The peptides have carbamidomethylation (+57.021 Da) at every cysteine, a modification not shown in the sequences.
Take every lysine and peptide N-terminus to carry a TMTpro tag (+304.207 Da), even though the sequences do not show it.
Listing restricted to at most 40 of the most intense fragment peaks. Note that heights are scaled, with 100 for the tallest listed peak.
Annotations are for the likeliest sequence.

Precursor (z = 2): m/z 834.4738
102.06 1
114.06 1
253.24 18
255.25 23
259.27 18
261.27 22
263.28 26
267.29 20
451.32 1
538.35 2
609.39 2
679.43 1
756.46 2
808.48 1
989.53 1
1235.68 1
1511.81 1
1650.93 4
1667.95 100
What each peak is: 451.32 y1 +K, 679.43 y3 +VE, 808.48 y4 +E, 1235.68 y8, 989.53 b6, 1667.95 prec
Best hit: QGEQLEVEK [90%]
PTMs: only the fixed ones
Precursor error: -3.4 ppm
Share of listed intensity explained: 43%
Backbone bonds with an ion: 4 of 8
Measured neutral mass: 1666.933 Da
Stretches of unproven order: G2-L5, V7-E8

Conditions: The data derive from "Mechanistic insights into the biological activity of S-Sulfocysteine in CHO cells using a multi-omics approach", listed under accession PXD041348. The analysed material came from Cricetulus griseus. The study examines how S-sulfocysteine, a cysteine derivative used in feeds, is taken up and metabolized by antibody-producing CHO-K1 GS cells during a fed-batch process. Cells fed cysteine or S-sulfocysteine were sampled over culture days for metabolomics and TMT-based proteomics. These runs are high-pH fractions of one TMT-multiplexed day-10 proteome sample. Experimental condition: run type: fraction series; strain: CHO-K1 GS; material: cells; extract: tryptic peptides, high pH reversed-phase fraction; fraction: fraction 1. The protein sample was treated with trypsin for digestion. The instrument in this experiment was timsTOF Pro.